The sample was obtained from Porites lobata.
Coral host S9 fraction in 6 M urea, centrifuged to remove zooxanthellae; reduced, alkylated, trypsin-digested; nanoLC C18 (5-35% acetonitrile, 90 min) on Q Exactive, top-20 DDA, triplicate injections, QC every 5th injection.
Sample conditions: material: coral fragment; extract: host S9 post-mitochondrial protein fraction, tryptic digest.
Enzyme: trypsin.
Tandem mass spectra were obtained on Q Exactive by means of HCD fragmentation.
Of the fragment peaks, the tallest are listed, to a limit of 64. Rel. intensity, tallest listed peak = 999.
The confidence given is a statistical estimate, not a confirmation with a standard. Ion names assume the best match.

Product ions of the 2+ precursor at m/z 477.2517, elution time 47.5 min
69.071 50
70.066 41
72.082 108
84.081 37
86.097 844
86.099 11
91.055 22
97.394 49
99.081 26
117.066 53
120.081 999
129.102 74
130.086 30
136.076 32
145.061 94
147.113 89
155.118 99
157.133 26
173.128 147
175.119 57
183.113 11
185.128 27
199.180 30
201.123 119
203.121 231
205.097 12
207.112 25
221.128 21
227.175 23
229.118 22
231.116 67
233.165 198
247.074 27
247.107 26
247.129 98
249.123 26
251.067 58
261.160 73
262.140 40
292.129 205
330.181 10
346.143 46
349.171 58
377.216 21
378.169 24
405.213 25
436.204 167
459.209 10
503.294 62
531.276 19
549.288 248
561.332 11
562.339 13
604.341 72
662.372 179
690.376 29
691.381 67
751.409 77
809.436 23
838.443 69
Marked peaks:
147.113  y1 +K
262.140  y2 +D
349.171  y3 +S
436.204  y4 +S
549.288  y5 +L
662.372  y6 +L
809.436  y7 +F
145.061  b2 +SG
292.129  b3 +F
405.213  b4 +L
129.102  y1-H2O
130.086  y1-NH3
531.276  y5-H2O
117.066  a2
377.216  a4
173.128  internal LS-CO
183.113  internal LS-H2O
199.180  internal LL-CO
201.123  internal LS
205.097  internal GF
227.175  internal LL
233.165  internal FL-CO
261.160  internal FL
84.081  imm(K-NH3)
86.097  imm(L/I)
120.081  imm(F)
Leading candidate: SGFLLSSDK (99%)
Mods: none
Calculated monoisotopic mass: 952.4866 Da
Precursor error: +2.4 ppm
Neutral mass: 952.489 Da
Order taken from the database: S1-G2